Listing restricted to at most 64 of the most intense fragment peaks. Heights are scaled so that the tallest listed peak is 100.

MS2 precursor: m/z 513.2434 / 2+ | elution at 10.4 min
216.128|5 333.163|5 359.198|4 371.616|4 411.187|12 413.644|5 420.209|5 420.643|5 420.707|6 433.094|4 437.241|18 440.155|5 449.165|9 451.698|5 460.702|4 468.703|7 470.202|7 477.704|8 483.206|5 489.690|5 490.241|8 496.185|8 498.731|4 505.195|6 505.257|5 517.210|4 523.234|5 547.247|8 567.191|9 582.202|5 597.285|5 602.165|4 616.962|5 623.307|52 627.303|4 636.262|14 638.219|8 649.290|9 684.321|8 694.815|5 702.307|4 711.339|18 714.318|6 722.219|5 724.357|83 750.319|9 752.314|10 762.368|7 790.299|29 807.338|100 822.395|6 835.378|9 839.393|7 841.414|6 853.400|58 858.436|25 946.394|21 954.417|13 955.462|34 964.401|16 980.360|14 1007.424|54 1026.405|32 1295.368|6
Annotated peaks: 623.307: y5 | 724.357: y6 +T | 853.400: y7 +E | 752.314: b7 | 835.378: y7-H2O
Candidate sequences: {"ATETADYVR": 0.95}
Chemical formula: C43H68N12O17; Theoretical neutral mass: 1024.4825 Da; Error: -10.0 ppm; Bond coverage: 4 of 8; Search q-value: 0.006; Protein: Purine nucleoside phosphorylase (PDIGIT_LOCUS6299, A0A9W4XQ28); Protein positions: 16-24; Taxon: Periconia digitata; Order not fixed by the main ion series: A1-T2, A5-Y7, V8-R9

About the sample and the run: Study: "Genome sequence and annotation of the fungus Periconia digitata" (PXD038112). This sample is of Periconia digitata origin. Recorded for this sample: strain: Y3 (CNCM I-4278); material: mycelium. Proteins were proteolysed with trypsin. Instrument | timsTOF Pro.